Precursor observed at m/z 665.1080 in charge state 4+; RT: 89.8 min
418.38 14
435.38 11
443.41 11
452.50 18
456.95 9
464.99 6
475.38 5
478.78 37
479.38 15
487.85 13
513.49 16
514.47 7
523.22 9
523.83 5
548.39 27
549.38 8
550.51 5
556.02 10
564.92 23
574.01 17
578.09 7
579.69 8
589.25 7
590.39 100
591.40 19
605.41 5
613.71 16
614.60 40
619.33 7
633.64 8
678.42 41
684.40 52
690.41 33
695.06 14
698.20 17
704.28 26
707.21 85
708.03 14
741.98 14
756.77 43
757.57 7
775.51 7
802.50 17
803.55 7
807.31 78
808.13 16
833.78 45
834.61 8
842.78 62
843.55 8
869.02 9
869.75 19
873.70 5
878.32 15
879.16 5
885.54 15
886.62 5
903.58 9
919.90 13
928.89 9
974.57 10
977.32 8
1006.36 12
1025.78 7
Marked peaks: 418.38: b1; 435.38: y3; 456.95: y7 2+; 475.38: b2; 513.49: y8 2+; 548.39: y4; 549.38: y4 iso1; 578.09: y9 2+; 590.39: b3; 591.40: b3 iso1; 614.60: b10-H2O 2+; 690.41: y18 3+; 707.21: y11 2+; 756.77: y12 2+; 775.51: y6; 802.50: b5; 803.55: b5 iso1; 807.31: y13 2+; 842.78: y14 2+; 873.70: b14 2+; 878.32: y15 2+; 885.54: b6-H2O; 886.62: b6-H2O iso1; 903.58: b6; 928.89: y16 2+; 974.57: b7; 1006.36: b16 2+
Candidates, best first:
1) [iTRAQ8plex]-LGDPDTAATVEEEIHQVLFLR (0.99)
Elemental formula: C111[13C]7H189N30[15N]O38
Mass error: +0.5 ppm
Intensity explained: 55%
Backbone bonds with an ion: 16 of 20
Protein match: MPN domain containing (Mpnd, A0A8J8XFB8)
Residues: 328-348
Neutral mass: 2656.403 Da
Stretches of unproven order: P4-D5, F19-R21

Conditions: Origin (species): Rattus rattus. The sample: material: INS-1E insulinoma cells; strain: INS-1E. The sample was digested using trypsin. Run on LTQ Orbitrap Velos, fragmented with CID. Low-resolution MS/MS; allow 0.5 m/z on fragment masses.